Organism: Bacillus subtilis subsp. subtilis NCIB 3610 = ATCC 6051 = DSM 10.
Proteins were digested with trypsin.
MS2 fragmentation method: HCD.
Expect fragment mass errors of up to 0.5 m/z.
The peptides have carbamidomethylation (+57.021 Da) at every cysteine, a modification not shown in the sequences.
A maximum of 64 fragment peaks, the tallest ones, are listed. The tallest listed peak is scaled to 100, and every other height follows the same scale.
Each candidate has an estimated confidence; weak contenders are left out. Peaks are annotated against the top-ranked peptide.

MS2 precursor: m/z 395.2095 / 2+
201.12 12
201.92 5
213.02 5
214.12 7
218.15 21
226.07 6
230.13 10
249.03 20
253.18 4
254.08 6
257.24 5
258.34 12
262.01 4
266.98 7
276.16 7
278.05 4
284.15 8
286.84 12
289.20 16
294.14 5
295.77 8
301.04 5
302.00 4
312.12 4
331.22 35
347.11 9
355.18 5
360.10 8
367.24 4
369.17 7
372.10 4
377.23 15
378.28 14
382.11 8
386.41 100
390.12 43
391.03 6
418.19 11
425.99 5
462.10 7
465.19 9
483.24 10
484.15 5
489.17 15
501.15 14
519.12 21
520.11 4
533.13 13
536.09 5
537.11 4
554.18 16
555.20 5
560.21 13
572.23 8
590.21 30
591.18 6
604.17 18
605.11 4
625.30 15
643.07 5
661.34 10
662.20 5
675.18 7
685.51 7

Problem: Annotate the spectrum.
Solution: 218.15 y2 | 289.20 y3 | 390.12 y4 | 519.12 y5 | 590.21 y6 | 295.77 y6²⁺ | 661.34 y7 | 331.22 y7²⁺ | 501.15 b5 | 572.23 b6 | 201.12 y2-NH3 | 253.18 b3-H2O | 254.08 b3-NH3 | 382.11 b4-H2O | 483.24 b5-H2O | 554.18 b6-H2O | 625.30 b7-H2O | 386.41 prec-H2O²⁺ | 391.03 y4 M+1 | 520.11 y5 M+1 | 591.18 y6 M+1 | 662.20 y7 M+1

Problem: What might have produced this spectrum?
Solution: QAAETAAK (99%)

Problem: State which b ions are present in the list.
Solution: b5 and b6.